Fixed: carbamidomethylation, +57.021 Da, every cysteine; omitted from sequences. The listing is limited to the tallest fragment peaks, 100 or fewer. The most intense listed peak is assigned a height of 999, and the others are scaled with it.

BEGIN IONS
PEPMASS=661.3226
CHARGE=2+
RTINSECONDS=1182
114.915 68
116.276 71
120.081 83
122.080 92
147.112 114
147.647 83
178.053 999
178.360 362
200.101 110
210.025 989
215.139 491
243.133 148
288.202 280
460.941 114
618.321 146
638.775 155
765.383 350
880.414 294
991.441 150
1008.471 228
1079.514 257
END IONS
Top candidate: EIAQDFNTDLR
Posterior probability: 99%
Modifications: none
Elemental formula: C56H88N16O21
Mass error: -0.3 ppm
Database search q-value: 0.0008
Protein: Histone H3.3C (H3-5, Q6NXT2)
Location: 73-83
Protein's organism: Homo sapiens
Neutral mass: 1320.631 Da
Order taken from the database: E1-I2, N7-D9, L10-R11
Fragment ions: imm F = 120.08, int(AQ) = 200.10, a2 = 215.14, b2 = 243.13, y2 = 288.20, y5 = 618.32, y6 = 765.38, y7 = 880.41, y8-NH3 = 991.44, y8 = 1008.47, y9 = 1079.51

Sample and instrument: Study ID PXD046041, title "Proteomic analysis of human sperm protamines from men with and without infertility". The sample material stems from Homo sapiens. Conditions of this sample: material: sperm; extract: acid-extracted protamines, gel bands of protamine 1 and 2. Cleaved with trypsin. The peptides were measured on Orbitrap Fusion Lumos.